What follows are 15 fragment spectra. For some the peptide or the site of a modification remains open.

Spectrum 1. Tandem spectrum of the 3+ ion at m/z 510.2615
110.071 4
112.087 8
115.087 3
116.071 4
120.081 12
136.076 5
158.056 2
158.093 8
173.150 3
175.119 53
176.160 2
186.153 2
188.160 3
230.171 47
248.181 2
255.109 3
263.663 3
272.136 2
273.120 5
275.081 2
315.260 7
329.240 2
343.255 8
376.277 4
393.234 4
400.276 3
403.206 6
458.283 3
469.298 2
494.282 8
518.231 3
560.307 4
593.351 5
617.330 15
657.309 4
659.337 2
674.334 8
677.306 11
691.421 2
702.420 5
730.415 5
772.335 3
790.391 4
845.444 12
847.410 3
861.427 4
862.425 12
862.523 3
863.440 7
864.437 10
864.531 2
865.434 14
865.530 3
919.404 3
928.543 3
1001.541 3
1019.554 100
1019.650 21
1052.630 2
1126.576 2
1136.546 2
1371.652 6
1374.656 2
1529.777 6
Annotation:
mz,ion
175.119,y1
403.206,y3
518.231,y4
674.334,y5
1136.546,y9
393.234,b1
494.282,b2
593.351,b3
1126.576,b7
158.093,y1-17
272.136,y2-17
657.309,y5-17
772.335,y6-17
919.404,y7-17
112.087,immonium R-17
120.081,immonium F
136.076,immonium Y
230.171,intact tag
Candidate: [TMT6plex]-YTVFDRDNNR
Conf.: firm, 99%
Taxon: Homo sapiens

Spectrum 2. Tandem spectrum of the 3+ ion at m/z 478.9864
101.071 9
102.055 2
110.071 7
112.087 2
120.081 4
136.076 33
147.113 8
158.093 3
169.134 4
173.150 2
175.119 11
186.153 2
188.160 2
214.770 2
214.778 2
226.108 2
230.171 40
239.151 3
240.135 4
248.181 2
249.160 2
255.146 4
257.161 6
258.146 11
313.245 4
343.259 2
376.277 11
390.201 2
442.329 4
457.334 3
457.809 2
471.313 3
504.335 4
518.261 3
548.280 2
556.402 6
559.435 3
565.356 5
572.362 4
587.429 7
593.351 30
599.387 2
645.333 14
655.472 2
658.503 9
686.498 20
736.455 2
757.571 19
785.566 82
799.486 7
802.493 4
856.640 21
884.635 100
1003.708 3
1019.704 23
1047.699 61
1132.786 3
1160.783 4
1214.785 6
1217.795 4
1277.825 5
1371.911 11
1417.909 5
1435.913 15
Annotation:
mz,ion
376.277,y1
504.335,y2
457.334,b2
556.402,b3
655.472,b4
101.071,immonium Q
136.076,immonium Y
230.171,intact tag
Candidate: K[TMT6plex]VVVYLQK[TMT6plex]
Conf.: tentative, 60%

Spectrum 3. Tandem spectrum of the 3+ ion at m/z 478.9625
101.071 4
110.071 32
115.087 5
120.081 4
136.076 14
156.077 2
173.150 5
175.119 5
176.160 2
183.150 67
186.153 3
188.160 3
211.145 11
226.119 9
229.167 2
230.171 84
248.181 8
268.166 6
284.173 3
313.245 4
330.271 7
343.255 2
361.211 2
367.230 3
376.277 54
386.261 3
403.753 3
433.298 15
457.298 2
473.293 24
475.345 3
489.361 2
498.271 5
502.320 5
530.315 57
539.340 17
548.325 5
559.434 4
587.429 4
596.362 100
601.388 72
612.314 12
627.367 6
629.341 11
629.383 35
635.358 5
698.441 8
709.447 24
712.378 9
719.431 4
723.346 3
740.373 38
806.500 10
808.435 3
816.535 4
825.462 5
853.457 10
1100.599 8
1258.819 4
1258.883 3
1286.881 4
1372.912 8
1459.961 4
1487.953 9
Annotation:
mz,ion
376.277,y1
539.340,y2
596.362,y3
709.447,y4
806.500,y5
403.753,y5(2+)
473.293,b2
530.315,b3
629.383,b4
330.271,a1
502.320,a3
601.388,a4
268.166,int PIG
136.076,immonium Y
230.171,intact tag
Candidate: K[TMT6plex]DGVPIGYK[TMT6plex]
Conf.: good, 95%
Taxon: Homo sapiens

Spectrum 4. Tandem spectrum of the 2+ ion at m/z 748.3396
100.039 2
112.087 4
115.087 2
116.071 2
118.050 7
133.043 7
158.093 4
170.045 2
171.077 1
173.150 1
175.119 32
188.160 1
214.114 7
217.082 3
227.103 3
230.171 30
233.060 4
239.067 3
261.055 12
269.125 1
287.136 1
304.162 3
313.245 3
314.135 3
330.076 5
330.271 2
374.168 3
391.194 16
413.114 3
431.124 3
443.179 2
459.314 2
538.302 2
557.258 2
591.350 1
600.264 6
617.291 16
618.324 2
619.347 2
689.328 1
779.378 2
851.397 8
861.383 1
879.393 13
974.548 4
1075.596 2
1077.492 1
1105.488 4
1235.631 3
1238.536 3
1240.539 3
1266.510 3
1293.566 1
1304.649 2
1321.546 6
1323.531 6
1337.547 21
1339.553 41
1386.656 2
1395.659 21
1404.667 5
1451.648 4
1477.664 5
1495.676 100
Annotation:
mz,ion
175.119,y1
304.162,y2
391.194,y3
617.291,y5
879.393,b4
1105.488,b6
158.093,y1-17
287.136,y2-17
374.168,y3-17
600.264,y5-17
861.383,b4-18
851.397,a4
1077.492,a6
1495.676,prec
314.135,int PES
443.179,int PESE
112.087,immonium R-17
133.043,immonium C(cam)
230.171,intact tag
Candidate: [TMT6plex]-C[Carbamidomethyl]C[Carbamidomethyl]TK[Succinyl]PESER
Conf.: good, 90%
Taxon: Bos taurus

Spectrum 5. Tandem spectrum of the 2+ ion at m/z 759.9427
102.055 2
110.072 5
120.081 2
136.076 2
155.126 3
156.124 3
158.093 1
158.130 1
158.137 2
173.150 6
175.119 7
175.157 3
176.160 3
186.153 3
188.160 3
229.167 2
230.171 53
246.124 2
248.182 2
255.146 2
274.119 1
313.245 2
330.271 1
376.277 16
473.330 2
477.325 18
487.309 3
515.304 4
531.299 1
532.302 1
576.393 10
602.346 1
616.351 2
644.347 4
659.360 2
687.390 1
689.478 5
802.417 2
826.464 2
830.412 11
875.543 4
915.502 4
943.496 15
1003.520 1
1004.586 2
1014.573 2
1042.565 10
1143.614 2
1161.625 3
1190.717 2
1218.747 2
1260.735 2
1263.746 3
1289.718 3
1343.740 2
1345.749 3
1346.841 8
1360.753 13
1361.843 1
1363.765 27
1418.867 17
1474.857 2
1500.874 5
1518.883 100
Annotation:
mz,ion
376.277,y1
477.325,y2
576.393,y3
689.478,y4
875.543,y6
1004.586,y7
515.304,b2
644.347,b3
830.412,b5
943.496,b6
1042.565,b7
1143.614,b8
487.309,a2
616.351,a3
802.417,a5
915.502,a6
1014.573,a7
1518.883,prec
102.055,immonium E
230.171,intact tag
Candidate: [TMT6plex]-GK[Succinyl]EDALVTK[TMT6plex]
Conf.: good, 90%
Taxon: Homo sapiens

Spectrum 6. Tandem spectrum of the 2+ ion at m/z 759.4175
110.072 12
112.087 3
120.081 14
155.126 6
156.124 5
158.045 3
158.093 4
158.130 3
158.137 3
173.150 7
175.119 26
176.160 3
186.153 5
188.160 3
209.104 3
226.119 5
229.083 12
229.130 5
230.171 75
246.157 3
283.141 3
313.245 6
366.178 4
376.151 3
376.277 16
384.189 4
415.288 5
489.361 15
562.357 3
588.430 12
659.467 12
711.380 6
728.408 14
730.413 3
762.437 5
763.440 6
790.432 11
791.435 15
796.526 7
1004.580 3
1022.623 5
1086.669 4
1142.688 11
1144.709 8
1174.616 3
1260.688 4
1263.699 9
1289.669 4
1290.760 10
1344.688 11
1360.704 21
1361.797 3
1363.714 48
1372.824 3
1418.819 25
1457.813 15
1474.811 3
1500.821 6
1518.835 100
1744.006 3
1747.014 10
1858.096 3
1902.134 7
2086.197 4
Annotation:
mz,ion
175.119,y1
246.157,y2
728.408,y7
790.432,b5
158.093,y1-17
229.130,y2-17
711.380,y7-17
762.437,a5
112.087,immonium R-17
120.081,immonium F
230.171,intact tag
Candidate: [TMT6plex]-GAFGK[Succinyl]PQGTVAR
Conf.: tentative, 40%

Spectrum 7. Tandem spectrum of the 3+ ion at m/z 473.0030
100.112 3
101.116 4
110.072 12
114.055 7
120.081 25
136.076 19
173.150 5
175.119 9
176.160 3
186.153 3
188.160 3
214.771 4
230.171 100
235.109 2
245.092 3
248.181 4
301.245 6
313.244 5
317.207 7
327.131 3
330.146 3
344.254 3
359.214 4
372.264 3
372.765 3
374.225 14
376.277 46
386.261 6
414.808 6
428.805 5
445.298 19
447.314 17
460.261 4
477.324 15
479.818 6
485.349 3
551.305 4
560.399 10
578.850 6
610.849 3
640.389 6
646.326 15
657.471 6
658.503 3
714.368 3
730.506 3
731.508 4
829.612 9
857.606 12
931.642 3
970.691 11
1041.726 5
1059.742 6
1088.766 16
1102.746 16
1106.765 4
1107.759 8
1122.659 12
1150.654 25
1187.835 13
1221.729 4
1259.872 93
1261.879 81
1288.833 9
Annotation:
mz,ion
376.277,y1
447.314,y2
560.399,y3
730.506,y5
372.264,b3(2+)
428.805,b4(2+)
485.349,b5(2+)
301.245,a1
658.503,a2
230.171,intact tag
372.765,b3(2+) 13C
731.508,y5 13C
Candidate: [TMT6plex]-VK[TMT6plex]GLLAK[TMT6plex] at M+1
Conf.: fair, 80%

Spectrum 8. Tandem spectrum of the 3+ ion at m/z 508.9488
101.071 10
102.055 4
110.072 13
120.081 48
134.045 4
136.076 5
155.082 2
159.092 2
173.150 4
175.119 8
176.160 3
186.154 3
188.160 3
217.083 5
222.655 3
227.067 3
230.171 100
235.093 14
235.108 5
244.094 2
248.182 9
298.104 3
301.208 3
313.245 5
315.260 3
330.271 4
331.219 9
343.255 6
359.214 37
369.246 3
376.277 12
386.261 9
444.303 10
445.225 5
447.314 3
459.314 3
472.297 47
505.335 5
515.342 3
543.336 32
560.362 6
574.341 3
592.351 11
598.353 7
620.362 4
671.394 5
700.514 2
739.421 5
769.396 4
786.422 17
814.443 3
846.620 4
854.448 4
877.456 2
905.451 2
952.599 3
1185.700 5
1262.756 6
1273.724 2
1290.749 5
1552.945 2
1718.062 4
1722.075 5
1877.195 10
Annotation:
mz,ion
134.045,y1
235.093,y2
592.351,y3
739.421,y4
854.448,y5
359.214,b1
472.297,b2
543.336,b3
671.394,b4
786.422,b5
1290.749,b7
217.083,y2-18
574.341,y3-18
769.396,b5-17
1273.724,b7-17
331.219,a1
444.303,a2
515.342,a3
1262.756,a7
244.094,int QD
459.314,int K[TMT6plex]T
505.335,int FK[TMT6plex]
620.362,int DFK[TMT6plex]
101.071,immonium Q
102.055,immonium E
120.081,immonium F
230.171,intact tag
Candidate: [TMT6plex]-EIAQDFK[TMT6plex]TD
Conf.: firm, 99%

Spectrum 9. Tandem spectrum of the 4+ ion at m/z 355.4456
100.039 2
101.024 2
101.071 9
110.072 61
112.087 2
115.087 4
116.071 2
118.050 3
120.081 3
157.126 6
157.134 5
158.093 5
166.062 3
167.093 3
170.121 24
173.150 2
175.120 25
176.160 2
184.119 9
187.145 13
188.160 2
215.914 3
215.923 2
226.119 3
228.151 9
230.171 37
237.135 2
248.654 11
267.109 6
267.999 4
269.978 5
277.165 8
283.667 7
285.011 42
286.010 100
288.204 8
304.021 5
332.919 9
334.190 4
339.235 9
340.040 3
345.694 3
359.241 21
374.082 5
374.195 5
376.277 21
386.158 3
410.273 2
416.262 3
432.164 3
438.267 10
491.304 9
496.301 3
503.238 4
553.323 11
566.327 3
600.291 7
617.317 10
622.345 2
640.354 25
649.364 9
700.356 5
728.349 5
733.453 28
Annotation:
mz,ion
376.277,y1
491.304,y2
237.135,b2
374.195,b3
503.238,b4
600.291,b5
728.349,b6
700.356,a6
101.071,immonium Q
110.072,immonium H
230.171,intact tag
Candidate: VHHEPQLSDK[TMT6plex]
Conf.: good, 85%
Taxon: Homo sapiens

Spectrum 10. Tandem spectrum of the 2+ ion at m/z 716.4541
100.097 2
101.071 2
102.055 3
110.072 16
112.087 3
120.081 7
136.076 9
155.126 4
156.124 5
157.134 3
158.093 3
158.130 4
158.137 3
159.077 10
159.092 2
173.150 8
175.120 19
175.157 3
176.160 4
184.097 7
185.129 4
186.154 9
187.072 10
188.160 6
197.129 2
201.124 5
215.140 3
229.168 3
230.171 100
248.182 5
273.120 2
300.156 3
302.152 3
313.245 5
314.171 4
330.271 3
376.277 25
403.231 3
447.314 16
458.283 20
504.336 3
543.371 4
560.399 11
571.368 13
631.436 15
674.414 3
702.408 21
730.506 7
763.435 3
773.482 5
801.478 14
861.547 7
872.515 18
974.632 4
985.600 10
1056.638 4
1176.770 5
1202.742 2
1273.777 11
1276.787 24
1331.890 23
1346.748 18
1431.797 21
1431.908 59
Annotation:
mz,ion
376.277,y1
447.314,y2
560.399,y3
631.436,y4
730.506,y5
861.547,y6
974.632,y7
458.283,b1
571.368,b2
702.408,b3
801.478,b4
872.515,b5
985.600,b6
1056.638,b7
543.371,a2
674.414,a3
773.482,a4
1431.908,prec
302.152,int MVA
230.171,intact tag
Candidate: [TMT6plex]-K[Succinyl]LMVALAK[TMT6plex]
Conf.: good, 90%

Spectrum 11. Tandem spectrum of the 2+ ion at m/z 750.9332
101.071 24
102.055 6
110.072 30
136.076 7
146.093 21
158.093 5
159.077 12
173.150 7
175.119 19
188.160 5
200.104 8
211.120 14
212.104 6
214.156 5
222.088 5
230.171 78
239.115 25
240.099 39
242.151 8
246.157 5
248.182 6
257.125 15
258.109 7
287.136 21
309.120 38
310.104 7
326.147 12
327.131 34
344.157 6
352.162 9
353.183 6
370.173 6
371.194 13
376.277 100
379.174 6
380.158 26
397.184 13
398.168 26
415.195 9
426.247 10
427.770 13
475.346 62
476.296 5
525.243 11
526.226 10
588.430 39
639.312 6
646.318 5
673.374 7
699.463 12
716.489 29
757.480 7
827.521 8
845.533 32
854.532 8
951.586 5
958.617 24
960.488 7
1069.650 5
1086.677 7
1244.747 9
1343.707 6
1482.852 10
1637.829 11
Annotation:
mz,ion
376.277,y1
475.346,y2
588.430,y3
716.489,y4
845.533,y5
958.617,y6
1086.677,y7
1244.747,y9
257.125,b2
344.157,b3
415.195,b4
699.463,y4-17
827.521,y5-18
1069.650,y7-17
239.115,b2-18
240.099,b2-17
326.147,b3-18
327.131,b3-17
397.184,b4-18
398.168,b4-17
525.243,b5-18
526.226,b5-17
639.312,b6-17
101.071,a1
159.077,int SA
200.104,int AQ
214.156,int QL-28
242.151,int QL
258.109,int EQ
287.136,int QSA
353.183,int QLE-18
371.194,int QLE
102.055,immonium E
230.171,intact tag
Candidate: QQSAQLEQLVK[TMT6plex]
Conf.: firm, 99%
Taxon: Homo sapiens

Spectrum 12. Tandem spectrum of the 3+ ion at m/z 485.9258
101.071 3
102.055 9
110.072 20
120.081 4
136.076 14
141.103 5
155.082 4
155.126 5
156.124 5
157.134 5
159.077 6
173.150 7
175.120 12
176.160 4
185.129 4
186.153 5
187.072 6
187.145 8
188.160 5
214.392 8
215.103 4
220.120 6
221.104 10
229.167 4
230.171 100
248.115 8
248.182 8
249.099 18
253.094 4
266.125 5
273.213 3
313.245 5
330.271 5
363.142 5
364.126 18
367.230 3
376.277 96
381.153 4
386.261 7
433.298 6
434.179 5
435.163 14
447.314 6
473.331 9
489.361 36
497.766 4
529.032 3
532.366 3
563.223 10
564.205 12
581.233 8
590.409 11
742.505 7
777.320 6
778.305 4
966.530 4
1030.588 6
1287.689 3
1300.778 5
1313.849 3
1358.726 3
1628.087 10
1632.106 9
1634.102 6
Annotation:
mz,ion
376.277,y1
489.361,y2
590.409,y3
266.125,b2
381.153,b3
581.233,b5
248.115,b2-18
249.099,b2-17
363.142,b3-18
364.126,b3-17
434.179,b4-18
435.163,b4-17
563.223,b5-18
564.205,b5-17
777.320,b7-18
778.305,b7-17
101.071,a1
159.077,int DA-28
187.072,int DA
215.103,int VD
253.094,int HD
102.055,immonium E
110.072,immonium H
230.171,intact tag
Candidate: QHDAEVDATLK[TMT6plex]
Conf.: firm, 99%
Taxon: Homo sapiens

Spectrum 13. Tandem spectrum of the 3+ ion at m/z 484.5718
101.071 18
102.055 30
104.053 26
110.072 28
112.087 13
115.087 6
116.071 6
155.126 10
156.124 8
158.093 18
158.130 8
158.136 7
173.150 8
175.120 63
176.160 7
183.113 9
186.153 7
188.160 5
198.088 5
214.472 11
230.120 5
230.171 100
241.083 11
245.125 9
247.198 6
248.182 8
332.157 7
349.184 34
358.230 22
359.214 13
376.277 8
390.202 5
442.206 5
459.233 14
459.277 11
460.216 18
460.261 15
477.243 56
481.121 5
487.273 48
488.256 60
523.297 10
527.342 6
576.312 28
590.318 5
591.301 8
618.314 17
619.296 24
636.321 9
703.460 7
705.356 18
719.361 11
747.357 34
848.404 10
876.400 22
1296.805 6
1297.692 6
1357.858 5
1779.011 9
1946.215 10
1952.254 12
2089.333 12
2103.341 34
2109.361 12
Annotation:
mz,ion
175.120,y1
349.184,y3
477.243,y4
576.312,y5
705.356,y6
358.230,b1
487.273,b2
618.314,b3
747.357,b4
876.400,b5
158.093,y1-17
245.125,y2-17
332.157,y3-17
459.233,y4-18
460.216,y4-17
230.120,y4-18(2+)
459.277,a2
590.318,a3
719.361,a4
848.404,a5
101.071,immonium Q
102.055,immonium E
104.053,immonium M
112.087,immonium R-17
230.171,intact tag
Candidate: [TMT6plex]-QEMQ[Deamidated]EVQSSR
Conf.: fair, 70%
Close rivals: [TMT6plex]-Q[Deamidated]EMQEVQSSR, speculative, 30%
Taxon: Homo sapiens

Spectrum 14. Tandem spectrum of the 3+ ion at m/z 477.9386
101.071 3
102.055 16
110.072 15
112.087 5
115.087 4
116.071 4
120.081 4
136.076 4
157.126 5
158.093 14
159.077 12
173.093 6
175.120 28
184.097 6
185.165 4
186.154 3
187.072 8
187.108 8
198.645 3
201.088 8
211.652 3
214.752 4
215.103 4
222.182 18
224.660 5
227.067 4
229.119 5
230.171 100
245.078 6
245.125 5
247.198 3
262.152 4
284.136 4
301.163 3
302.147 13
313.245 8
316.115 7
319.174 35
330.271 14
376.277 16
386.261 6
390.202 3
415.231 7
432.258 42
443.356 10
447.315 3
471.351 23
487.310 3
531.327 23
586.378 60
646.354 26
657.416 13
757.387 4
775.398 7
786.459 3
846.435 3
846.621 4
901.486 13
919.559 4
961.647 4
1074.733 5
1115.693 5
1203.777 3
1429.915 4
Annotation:
mz,ion
175.120,y1
262.152,y2
319.174,y3
432.258,y4
531.327,y5
646.354,y6
775.398,y7
846.435,y8
471.351,b2
586.378,b3
657.416,b4
786.459,b5
901.486,b6
158.093,y1-17
245.125,y2-17
301.163,y3-18
302.147,y3-17
415.231,y4-17
757.387,y7-18
330.271,a1
443.356,a2
159.077,int DA-28
173.093,int AE-28
187.072,int DA
187.108,int DV-28
201.088,int AE
215.103,int DV
227.067,int ED-18
229.119,int LD
245.078,int ED
316.115,int DAE
102.055,immonium E
112.087,immonium R-17
230.171,intact tag
Candidate: K[TMT6plex]LDAEDVIGSR
Conf.: good, 85%
Close rivals: [TMT6plex]-KLDAEDVIGSR, speculative, 10%
Taxon: Homo sapiens

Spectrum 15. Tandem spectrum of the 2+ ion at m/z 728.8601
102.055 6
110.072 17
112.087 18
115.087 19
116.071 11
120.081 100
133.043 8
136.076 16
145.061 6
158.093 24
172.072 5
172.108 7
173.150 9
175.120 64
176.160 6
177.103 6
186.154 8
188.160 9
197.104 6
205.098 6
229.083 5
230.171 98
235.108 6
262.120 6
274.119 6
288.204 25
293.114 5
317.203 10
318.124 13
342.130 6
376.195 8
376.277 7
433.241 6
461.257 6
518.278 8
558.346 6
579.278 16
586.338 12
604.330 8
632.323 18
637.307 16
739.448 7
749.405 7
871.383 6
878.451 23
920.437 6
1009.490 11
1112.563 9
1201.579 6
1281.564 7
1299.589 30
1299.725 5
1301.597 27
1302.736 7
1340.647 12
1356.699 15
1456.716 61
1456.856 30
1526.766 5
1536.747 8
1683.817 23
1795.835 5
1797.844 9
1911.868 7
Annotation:
mz,ion
175.120,y1
579.278,y4
871.383,y6
586.338,b2
749.405,b3
878.451,b4
1009.490,b5
158.093,y1-17
318.124,y2-17
558.346,a2
1456.716,prec
102.055,immonium E
112.087,immonium R-17
133.043,immonium C(cam)
136.076,immonium Y
230.171,intact tag
Candidate: [TMT6plex]-QK[Succinyl]YEMLC[Carbamidomethyl]R
Conf.: good, 90%
Taxon: Homo sapiens

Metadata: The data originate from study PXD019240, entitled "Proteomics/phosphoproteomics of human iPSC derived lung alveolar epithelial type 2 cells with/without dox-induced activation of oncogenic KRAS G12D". Origin (species): Homo sapiens. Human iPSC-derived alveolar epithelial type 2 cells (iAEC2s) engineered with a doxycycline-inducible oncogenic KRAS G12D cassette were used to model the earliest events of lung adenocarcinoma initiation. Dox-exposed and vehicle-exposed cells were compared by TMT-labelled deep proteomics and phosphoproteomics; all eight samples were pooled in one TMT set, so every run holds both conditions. The digesting enzyme was trypsin. These spectra were measured on Q Exactive HF-X. Charge deconvolution was applied to those fragments whose charge was readable.